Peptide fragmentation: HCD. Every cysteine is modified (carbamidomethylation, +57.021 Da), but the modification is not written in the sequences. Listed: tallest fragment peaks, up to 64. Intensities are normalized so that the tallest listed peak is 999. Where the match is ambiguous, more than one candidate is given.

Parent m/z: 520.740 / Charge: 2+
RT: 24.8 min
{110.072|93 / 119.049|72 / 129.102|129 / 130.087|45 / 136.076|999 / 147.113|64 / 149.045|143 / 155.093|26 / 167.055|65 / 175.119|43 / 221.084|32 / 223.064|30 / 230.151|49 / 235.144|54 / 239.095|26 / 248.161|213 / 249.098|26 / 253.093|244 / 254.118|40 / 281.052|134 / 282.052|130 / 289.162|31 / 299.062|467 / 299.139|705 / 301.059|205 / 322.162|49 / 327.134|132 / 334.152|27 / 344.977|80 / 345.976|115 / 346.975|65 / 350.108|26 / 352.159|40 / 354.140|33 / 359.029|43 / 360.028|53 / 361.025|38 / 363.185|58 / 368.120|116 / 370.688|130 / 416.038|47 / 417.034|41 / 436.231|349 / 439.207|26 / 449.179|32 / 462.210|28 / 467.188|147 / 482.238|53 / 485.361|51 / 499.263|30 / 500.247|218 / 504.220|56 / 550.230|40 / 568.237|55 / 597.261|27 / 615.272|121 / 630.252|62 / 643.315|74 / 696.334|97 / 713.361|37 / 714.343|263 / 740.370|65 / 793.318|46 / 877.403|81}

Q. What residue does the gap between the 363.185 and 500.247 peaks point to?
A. With a residue mass of 137.059, histidine (H) matches the gap of 137.062.

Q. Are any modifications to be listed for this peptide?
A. Yes, deamidation on N6.

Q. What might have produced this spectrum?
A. YYVDHN[+0.9840]TK
Probability: 99%
Runners-up: -

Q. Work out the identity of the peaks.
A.
147.113 → y1+
248.161 → y2+
363.185 → y3+
500.247 → y4+
615.272 → y5+
714.343 → y6+
877.403 → y7+
439.207 → y7++
327.134 → b2+
793.318 → b6+
129.102 → y1-H2O+
130.087 → y1-NH3+
230.151 → y2-H2O+
482.238 → y4-H2O+
597.261 → y5-H2O+
696.334 → y6-H2O+
299.139 → a2+
253.093 → internal-DH
352.159 → internal-VDH
354.140 → internal-HN[+0.9840]T
368.120 → internal-DHN[+0.9840]
467.188 → internal-VDHN[+0.9840]
110.072 → imm(H)
136.076 → imm(Y)

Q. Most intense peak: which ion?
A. m/z 136.076 is labelled imm(Y), which refers to the immonium ion of tyrosine.

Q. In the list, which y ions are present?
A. y1, y2, y3, y4, y5, y6 and y7.